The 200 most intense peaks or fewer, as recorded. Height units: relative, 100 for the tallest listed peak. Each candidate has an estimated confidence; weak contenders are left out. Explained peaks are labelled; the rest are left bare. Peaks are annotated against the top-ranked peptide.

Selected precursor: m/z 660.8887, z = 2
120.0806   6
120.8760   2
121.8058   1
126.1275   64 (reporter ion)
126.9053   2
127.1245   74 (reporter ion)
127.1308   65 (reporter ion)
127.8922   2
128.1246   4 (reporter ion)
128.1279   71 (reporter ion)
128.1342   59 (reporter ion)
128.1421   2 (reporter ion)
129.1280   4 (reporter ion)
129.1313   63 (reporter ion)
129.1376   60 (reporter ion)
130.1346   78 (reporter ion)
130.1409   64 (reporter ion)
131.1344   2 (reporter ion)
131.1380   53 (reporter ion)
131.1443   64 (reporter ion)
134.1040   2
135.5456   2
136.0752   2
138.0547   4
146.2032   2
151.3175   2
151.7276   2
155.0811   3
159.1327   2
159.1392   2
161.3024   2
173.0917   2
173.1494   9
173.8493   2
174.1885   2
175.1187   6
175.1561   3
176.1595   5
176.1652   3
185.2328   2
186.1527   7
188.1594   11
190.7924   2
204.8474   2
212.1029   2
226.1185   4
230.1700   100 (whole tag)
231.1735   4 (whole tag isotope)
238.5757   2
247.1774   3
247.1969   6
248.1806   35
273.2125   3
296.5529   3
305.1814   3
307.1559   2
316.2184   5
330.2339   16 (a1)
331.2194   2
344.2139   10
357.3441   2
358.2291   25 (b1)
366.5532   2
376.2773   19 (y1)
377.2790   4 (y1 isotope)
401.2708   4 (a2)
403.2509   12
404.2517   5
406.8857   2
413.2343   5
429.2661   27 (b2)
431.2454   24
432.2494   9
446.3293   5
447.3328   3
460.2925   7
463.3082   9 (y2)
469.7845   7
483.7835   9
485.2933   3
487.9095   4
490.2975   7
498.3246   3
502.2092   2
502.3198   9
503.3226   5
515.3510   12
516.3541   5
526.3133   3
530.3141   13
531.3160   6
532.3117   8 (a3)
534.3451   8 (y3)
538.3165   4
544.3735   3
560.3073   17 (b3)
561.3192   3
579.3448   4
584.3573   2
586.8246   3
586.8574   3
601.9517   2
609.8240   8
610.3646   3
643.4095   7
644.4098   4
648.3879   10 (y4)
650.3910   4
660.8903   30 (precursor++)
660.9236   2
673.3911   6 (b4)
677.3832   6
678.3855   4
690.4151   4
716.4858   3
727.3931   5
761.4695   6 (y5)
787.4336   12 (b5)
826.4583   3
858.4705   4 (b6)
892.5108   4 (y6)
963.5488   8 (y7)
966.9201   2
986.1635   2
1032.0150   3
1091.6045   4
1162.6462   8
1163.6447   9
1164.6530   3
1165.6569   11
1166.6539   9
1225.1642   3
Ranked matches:
1. (tmt)-QAMLNASK(tmt) - confident
Calculated mass: 1319.7637 Da
Precursor error: -0.6 ppm
Share of listed intensity explained: 69%
Bond coverage: 7 of 7
Precursor neutral mass: 1319.763 Da
Order not shown by the fragments: none

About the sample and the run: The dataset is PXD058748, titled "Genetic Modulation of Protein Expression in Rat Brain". The biological source of the sample is Rattus norvegicus. The enzyme used for digestion was trypsin. Instrument: Orbitrap Fusion; fragmentation: HCD.